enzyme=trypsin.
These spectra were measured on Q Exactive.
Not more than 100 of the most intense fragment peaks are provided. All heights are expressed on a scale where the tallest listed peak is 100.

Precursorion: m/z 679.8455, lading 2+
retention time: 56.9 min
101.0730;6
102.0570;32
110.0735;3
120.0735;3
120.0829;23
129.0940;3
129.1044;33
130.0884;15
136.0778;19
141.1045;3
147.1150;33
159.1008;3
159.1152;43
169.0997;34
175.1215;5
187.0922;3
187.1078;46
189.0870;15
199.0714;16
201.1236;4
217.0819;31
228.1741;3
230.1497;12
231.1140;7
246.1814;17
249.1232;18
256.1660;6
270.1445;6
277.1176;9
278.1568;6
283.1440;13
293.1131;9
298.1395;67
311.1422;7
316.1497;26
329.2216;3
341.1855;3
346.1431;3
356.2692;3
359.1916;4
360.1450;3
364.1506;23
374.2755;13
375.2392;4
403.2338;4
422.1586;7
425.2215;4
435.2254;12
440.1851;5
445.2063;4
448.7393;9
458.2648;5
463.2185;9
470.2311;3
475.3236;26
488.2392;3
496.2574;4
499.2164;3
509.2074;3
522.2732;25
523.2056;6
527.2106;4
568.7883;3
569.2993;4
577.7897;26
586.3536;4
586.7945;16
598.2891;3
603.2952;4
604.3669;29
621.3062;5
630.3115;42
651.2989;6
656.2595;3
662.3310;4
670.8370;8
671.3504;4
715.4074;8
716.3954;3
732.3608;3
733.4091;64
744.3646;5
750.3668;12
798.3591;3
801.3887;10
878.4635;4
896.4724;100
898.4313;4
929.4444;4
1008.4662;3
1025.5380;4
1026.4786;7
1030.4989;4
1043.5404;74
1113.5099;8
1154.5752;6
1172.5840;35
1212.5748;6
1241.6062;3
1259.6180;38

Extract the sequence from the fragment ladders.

Neutral mass 1357.676 Da (precursor m/z 679.8455, 2+).

y series, reading in from the C-terminus, initial value water plus a proton (19.018):
y1 147.1150: +128.0972 = K
y2 246.1814: +99.0664 = V
y3 374.2755: +128.0941 = K
y4 475.3236: +101.0481 = T
y5 604.3669: +129.0433 = E
y6 733.4091: +129.0422 = E
y7 896.4724: +163.0633 = Y
y8 1043.5404: +147.0680 = F
y9 1172.5840: +129.0436 = E
y10 1259.6180: +87.0340 = S
Beyond the last y ion, up to the whole peptide (MH+): 99.07 = V

b-ion series, N-terminus onward, starting at 1.007 (a proton):
b2 187.1078: +186.1005 = a gap consistent with S + V
b3 316.1497: +129.0419 = E
b4 463.2185: +147.0688 = F
b? 1113.5099: +650.2914 = an unassigned stretch
b? 1212.5748: +99.0649 = V
Gap between the last b ion and the whole peptide (MH+, less water): 128.10 = K

The sequence assigned to this spectrum is VSEFYEETKVK, and its computed mass is 1357.677 Da.

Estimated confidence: 0.99
Fragment annotation: 120.0829 -> Imm-F, 130.0884 -> y1-NH3+, 136.0778 -> Imm-Y, 147.1150 -> y1+, 159.1152 -> a2+, 169.0997 -> b2-H2O+, 187.1078 -> b2+, 189.0870 -> internal-SE-CO, 199.0714 -> internal-SE-H2O, 217.0819 -> internal-SE, 230.1497 -> internal-TK, 246.1814 -> y2+, 249.1232 -> internal-EF-CO, 277.1176 -> internal-EF, 293.1131 -> internal-YE, 298.1395 -> b3-H2O+, 316.1497 -> b3+, 359.1916 -> internal-ETK, 364.1506 -> internal-SEF, 374.2755 -> y3+, 422.1586 -> internal-YEE, 435.2254 -> a4+, 440.1851 -> internal-EFY, 445.2063 -> b4-H2O+, 448.7393 -> y7++, 463.2185 -> b4+, 475.3236 -> y4+, 522.2732 -> y8++, 523.2056 -> internal-YEET, 527.2106 -> internal-SEFY, 577.7897 -> y9-H2O++, 586.3536 -> y5-H2O+, 586.7945 -> y9++, 604.3669 -> y5+, 621.3062 -> y10-H2O++, 630.3115 -> y10++, 670.8370 -> precursor-H2O++, 733.4091 -> y6+, 878.4635 -> y7-H2O+, 896.4724 -> y7+, 1025.5380 -> y8-H2O+, 1043.5404 -> y8+, 1113.5099 -> b9+, 1154.5752 -> y9-H2O+, 1172.5840 -> y9+, 1212.5748 -> b10+, 1241.6062 -> y10-H2O+, 1259.6180 -> y10+